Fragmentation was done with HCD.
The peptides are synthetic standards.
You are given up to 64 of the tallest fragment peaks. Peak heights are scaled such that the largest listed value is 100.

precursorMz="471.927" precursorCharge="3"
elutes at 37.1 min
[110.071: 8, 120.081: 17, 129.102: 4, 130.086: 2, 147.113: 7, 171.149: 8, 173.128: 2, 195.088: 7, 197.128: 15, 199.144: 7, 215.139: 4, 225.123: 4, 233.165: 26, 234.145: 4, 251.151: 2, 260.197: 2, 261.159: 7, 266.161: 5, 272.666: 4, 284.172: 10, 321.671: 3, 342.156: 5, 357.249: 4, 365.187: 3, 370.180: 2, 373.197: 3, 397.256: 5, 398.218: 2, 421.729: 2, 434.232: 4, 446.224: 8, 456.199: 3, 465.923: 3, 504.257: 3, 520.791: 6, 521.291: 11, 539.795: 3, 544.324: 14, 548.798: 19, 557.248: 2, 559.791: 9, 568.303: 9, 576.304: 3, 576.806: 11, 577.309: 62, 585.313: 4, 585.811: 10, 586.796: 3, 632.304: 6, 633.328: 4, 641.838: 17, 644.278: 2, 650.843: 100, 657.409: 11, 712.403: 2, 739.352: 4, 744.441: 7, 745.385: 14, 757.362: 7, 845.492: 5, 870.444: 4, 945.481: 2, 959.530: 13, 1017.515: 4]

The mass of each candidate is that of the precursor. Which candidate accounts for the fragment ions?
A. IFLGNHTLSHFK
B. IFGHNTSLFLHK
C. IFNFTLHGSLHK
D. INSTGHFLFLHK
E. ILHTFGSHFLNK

B

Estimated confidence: 99%
Assigned peaks: 110.071 is Imm-H; 120.081 is Imm-F; 129.102 is y1-18; 130.086 is y1-17; 147.113 is y1; 195.088 is int GH; 233.165 is a2; 251.151 is int LH; 261.159 is b2; 266.161 is y2-18; 272.666 is y4(2+); 284.172 is y2; 342.156 is int FGH; 370.180 is b7-18(2+); 397.256 is y3; 398.218 is int FLH; 434.232 is y11(3+); 456.199 is int FGHN; 465.923 is p-18(3+); 539.795 is y9-18(2+); 544.324 is y4; 548.798 is y9(2+); 568.303 is y10-18(2+); 577.309 is y10(2+); 641.838 is y11-18(2+); 650.843 is y11(2+); 657.409 is y5; 739.352 is b7-18; 744.441 is y6; 757.362 is b7; 845.492 is y7; 870.444 is b8; 959.530 is y8; 1017.515 is b9